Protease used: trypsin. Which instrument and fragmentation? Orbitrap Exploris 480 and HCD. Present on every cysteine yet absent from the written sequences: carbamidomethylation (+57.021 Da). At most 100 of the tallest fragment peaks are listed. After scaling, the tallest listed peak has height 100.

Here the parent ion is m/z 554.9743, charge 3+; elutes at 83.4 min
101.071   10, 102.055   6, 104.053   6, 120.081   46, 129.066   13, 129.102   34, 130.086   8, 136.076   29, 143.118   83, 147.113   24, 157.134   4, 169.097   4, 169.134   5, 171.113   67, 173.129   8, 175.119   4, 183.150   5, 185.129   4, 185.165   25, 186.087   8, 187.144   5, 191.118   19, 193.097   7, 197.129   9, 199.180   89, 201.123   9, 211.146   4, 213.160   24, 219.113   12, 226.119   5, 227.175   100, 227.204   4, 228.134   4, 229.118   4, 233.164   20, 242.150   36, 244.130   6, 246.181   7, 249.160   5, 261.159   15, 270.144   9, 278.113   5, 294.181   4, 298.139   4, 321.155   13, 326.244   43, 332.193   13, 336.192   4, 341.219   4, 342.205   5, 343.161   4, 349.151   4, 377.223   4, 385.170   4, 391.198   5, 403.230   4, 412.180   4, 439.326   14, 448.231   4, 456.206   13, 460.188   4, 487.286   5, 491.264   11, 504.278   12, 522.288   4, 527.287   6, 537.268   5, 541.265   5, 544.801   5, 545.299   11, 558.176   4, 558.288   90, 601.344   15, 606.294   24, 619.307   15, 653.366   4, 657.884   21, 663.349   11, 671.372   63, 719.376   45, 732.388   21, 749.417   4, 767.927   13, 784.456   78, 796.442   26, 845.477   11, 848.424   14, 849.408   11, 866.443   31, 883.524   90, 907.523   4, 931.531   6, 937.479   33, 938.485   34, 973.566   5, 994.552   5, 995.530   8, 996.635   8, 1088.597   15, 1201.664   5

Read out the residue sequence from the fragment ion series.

Precursor record: m/z 554.9743 | charge 3+ | neutral mass 1661.901 Da.

With water plus a proton (19.018) as the starting point, the y ladder from the C-terminus reads:
y1 147.113: +128.095 = K
y3 332.193: +185.080 = a gap (could be A + N, or G + Q, in either order)
y4 403.230: +71.037 = A
y5 504.278: +101.048 = T
y6 619.307: +115.029 = D
y7 732.388: +113.081 = L/I
y8 845.477: +113.089 = L/I
y9 973.566: +128.089 = K
y10 1088.597: +115.031 = D
How far from the last y ion to MH+? 574.31 = a gap, not read here

b fragments, read from the N-terminus, starting with one proton (1.007):
b ion 129.066: +128.059 = a gap (could be Q, or A + G, in either order)
b ion 186.087: +57.021 = G
b ion 349.151: +163.064 = Y
b ion 931.531: +582.380 = a gap, not read here

Between the cleavages of b 349.151 and y 1088.597, by the precursor mass: 226.17 = a mass that would fit L/I + L/I

Putting the steps together: <128.059>GY<226.17>DKLLDTA<185.080>K. This is not a full sequence. L is written for L/I.

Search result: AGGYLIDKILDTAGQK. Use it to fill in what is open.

128.059 Da is AG, whose residues add up to 128.059.
226.17 Da is LI, whose residues add up to 226.168.
185.080 Da is GQ, whose residues add up to 185.080.
Peptide mass: 1661.899 Da (calculated).

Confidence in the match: 0.99
Matched peaks: 101.071 [a2], 129.066 [b2], 129.102 [y1-H2O], 130.086 [y1-NH3], 136.076 [imm(Y)], 147.113 [y1], 186.087 [b3], 244.130 [y5-NH3++], 321.155 [a4], 332.193 [y3], 349.151 [b4], 403.230 [y4], 487.286 [y9++], 504.278 [y5], 544.801 [y10++], 601.344 [y11++], 619.307 [y6], 657.884 [y12++], 732.388 [y7], 767.927 [y14++], 796.442 [y15++], 845.477 [y8], 931.531 [b9], 973.566 [y9], 1088.597 [y10]
Probable second peptide in the scan: GLAFIDNMVK (2+, m/z 554.30): 171.113 [b2], 242.150 [b3], 246.181 [y2], 377.223 [y3], 491.264 [y4], 606.294 [y5], 719.376 [y6], 866.443 [y7], 937.479 [y8]